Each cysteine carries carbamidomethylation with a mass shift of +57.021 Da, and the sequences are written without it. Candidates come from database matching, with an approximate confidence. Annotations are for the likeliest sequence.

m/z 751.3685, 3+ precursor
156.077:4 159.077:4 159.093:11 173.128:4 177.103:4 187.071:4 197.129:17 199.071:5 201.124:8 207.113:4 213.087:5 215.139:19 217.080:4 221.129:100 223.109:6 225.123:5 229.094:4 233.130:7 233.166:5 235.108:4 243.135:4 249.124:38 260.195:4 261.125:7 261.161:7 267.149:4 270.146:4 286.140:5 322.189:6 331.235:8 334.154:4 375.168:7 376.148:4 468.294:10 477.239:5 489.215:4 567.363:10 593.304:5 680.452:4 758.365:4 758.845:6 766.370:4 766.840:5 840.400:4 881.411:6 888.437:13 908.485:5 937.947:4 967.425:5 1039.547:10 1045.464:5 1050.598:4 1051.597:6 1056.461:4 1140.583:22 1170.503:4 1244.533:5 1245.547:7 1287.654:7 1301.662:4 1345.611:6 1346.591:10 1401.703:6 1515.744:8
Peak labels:
y2+ +LK	260.195
y3+ +A	331.235
y4+ +H	468.294
y5+ +V	567.363
y6+ +I	680.452
y9+ +DDE	1039.547
y10+ +T	1140.583
y11+ +F	1287.654
y12+ +N	1401.703
y13+ +N	1515.744
y13++	758.365
y15++ +PY	888.437
b2+ +TF	249.124
b4+ +ID	477.239
a2+	221.129
int. TD-H2O	199.071
int. DP	213.087
int. EI-CO	215.139
int. TD	217.080
int. EI-H2O	225.123
int. NN	229.094
int. PY-CO	233.130
int. FI-CO	233.166
int. EI	243.135
int. PY	261.125
int. FI	261.161
int. HAL	322.189
int. PYN	375.168
int. DPY	376.148
Peptide: TFIDPYNNFTDDEIVHALK (prob. 0.99)
Modified residues: none; Elemental formula: C103H150N24O33; Calculated mass: 2251.0797 Da; Explained intensity: 64%; Cleavages seen: 12 of 18; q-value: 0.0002; Measured neutral mass: 2251.084 Da; Order not fixed by the main ion series: T1-F2, I3-D4, P5-Y6, D11-E13, L18-K19

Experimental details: The study characterises S-adenosylmethionine synthetase (PfSAMS) of Plasmodium falciparum with a conditional knockdown and proximity-dependent biotin identification (BioID). Parasite lines expressing PfSAMS fused to GFP-BirA were biotin-labelled, and biotinylated proteins from schizonts or gametocytes were enriched on streptavidin and compared with controls to define the PfSAMS interaction network. Experimental condition: organism: Plasmodium falciparum; strain: NF54; extract: streptavidin pull-down of biotinylated proteins; method: nanoLC-MS/MS Orbitrap Exploris 480 DDA positive mode. The sample was digested using trypsin. The spectra were recorded with HCD fragmentation.